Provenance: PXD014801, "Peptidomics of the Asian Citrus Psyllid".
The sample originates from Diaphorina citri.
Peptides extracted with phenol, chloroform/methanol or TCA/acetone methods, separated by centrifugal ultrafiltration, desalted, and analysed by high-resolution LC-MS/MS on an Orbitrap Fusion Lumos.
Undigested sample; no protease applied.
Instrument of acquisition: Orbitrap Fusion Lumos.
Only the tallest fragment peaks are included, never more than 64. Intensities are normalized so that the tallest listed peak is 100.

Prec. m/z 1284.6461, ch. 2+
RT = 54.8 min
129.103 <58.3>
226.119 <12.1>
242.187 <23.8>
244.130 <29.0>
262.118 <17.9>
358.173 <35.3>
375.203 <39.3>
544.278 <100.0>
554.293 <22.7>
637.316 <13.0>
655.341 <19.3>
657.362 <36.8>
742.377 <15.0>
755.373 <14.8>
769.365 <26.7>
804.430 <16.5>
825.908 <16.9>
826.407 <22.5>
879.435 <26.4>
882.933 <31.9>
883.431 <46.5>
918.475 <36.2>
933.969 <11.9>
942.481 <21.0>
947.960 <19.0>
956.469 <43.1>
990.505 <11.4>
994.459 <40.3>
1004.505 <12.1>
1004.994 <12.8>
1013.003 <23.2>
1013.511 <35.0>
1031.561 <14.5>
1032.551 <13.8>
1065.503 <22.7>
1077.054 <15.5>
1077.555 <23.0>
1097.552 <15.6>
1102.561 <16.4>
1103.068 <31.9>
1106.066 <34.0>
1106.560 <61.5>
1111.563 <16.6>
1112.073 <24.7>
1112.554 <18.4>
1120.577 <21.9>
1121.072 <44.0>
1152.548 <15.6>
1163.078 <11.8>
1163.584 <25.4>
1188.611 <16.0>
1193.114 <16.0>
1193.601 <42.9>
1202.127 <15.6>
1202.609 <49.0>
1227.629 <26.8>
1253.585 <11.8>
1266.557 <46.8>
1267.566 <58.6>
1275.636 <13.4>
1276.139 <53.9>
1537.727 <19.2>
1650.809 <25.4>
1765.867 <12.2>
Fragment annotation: 226.119 -> b2-H2O, 242.187 -> int. LK, 244.130 -> b2, 262.118 -> int. NF, 358.173 -> b3, 375.203 -> int. INF, 544.278 -> y4, 554.293 -> b5, 655.341 -> b6, 657.362 -> y5, 742.377 -> b7, 769.365 -> b15²⁺, 804.430 -> y6, 825.908 -> b16²⁺, 826.407 -> b16²⁺+i, 879.435 -> b8, 882.933 -> b17²⁺, 883.431 -> b17²⁺+i, 918.475 -> y7, 947.960 -> b18-NH3²⁺, 956.469 -> b18²⁺, 994.459 -> b9, 1004.505 -> b19-NH3²⁺, 1013.003 -> b19²⁺, 1013.511 -> b19²⁺+i, 1031.561 -> y8, 1065.503 -> b10, 1077.054 -> b20²⁺, 1077.555 -> b20²⁺+i, 1097.552 -> y20-NH3²⁺, 1106.066 -> y20²⁺, 1106.560 -> y20²⁺+i, 1111.563 -> b21-H2O²⁺, 1112.073 -> b21-H2O²⁺+i, 1120.577 -> b21²⁺, 1121.072 -> b21²⁺+i, 1163.078 -> y21²⁺, 1163.584 -> y21²⁺+i, 1193.601 -> b22-NH3²⁺, 1253.585 -> b12, 1275.636 -> prec-H2O²⁺, 1276.139 -> prec-NH3²⁺, 1537.727 -> b15, 1650.809 -> b16
Possible peptides:
#1 DKNPVTSHDASTNGLINFLKSYF (confidence 99%)
Modifications: none; Chemical formula: C115H174N30O37; Error: +4.7 ppm; Share of listed intensity explained: 72%; Protein: Glucose-6-phosphate isomerase (LOC103514039, A0A1S3DAU5); Protein positions: 538-560; Observed mass: 2567.278 Da